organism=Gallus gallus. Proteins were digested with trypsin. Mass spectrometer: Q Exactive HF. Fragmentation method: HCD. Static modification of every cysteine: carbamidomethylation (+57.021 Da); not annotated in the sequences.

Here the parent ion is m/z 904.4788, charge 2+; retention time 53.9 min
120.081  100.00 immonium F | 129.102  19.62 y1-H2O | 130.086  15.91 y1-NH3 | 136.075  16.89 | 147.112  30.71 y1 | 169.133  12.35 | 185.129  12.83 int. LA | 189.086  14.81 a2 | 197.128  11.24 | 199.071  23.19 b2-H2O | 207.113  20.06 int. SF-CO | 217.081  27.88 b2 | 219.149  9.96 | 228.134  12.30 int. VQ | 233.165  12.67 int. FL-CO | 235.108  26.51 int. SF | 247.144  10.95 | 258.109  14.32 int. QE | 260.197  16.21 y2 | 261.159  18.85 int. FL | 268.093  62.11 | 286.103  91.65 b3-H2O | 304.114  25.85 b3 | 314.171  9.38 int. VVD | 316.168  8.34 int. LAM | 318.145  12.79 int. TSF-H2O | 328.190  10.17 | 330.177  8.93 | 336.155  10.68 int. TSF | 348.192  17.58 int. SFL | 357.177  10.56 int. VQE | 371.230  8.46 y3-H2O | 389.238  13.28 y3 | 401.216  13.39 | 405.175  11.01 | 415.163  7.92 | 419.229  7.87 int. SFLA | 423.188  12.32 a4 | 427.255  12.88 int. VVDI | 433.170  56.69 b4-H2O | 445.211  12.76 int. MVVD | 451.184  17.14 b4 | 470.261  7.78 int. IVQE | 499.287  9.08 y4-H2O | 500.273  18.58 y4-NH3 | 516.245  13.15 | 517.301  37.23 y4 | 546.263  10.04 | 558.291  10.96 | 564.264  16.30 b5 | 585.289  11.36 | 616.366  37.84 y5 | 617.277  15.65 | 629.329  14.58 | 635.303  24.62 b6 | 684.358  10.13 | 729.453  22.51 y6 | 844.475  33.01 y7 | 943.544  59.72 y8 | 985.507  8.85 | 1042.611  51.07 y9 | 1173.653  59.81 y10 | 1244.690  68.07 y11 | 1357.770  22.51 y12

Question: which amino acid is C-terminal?
Lysine (K)

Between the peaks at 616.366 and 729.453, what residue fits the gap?
The gap is 113.087, which matches leucine or isoleucine (L/I), residue mass 113.084.

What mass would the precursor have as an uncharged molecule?
The calculation (m/z − 1.00728) × 2 returns 1806.943 Da.

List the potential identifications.
DTSFLAMVVDIVQELK
Estimated confidence: firm

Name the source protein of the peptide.
Pyridoxal kinase (PDXK, A0A8V0YBU4), residues 89 to 104.